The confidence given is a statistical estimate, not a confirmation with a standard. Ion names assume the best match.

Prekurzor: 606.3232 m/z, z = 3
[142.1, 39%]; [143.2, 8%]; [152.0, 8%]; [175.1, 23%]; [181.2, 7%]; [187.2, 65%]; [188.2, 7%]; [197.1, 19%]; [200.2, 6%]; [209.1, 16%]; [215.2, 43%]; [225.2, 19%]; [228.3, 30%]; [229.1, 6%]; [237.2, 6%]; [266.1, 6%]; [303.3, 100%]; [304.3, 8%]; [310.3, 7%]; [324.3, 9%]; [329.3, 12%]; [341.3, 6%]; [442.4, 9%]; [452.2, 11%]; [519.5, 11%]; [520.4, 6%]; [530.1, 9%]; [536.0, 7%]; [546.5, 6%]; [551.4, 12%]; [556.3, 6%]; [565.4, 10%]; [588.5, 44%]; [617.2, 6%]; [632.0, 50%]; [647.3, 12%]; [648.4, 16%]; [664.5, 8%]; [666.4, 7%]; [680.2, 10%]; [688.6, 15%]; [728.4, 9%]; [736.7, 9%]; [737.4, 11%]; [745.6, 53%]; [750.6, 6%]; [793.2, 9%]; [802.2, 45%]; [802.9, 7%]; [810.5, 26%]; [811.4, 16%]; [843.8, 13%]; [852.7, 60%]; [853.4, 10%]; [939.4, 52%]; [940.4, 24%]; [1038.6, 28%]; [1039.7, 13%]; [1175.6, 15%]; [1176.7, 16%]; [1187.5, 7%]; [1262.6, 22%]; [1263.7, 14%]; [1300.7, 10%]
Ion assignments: 303.3 (y(2)); 187.2 (a(2)); 852.7 (y(14)^2); 745.6 (y(12)^2); 939.4 (y(7)); 632.0 (y(10)^2); 802.2 (y(13)^2); 588.5 (y(9)^2); 215.2 (b(2)); 1038.6 (y(8)); 810.5 (y(6)); 940.4 (y(7)+i); 175.1 (y(1)); 1262.6 (y(10)); 197.1 (b(2)-18); 811.4 (y(6)+i); 688.6 (y(11)^2); 1175.6 (y(9)); 1263.7 (y(10)+i); 1039.7 (y(8)+i); 647.3 (y(5)); 324.3 (y(5)^2); 442.4 (b(4)); 310.3 (b(3)-18)
Sequence: ITINISHVEYQTDKR [0.99]
Mods: none; Calculated mass: 1815.9479 Da; Precursor error: -0.1 ppm; Intensity explained: 65%; Cleavages seen: 12 of 14; Species: Mycolicibacterium smegmatis; Neutral mass: 1815.948 Da; Cleavage: one end was not made by the enzyme

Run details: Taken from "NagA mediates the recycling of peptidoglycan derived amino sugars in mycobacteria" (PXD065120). The biological material was derived from Mycolicibacterium smegmatis. Experimental condition: material: whole cells; medium: Middlebrook 7H9; time: mid-exponential phase (OD600 0.8); genotype: wild type. Protein cleavage by trypsin. MS instrument: Orbitrap Fusion. Fragments were measured at unit resolution, so match them within 0.5 m/z.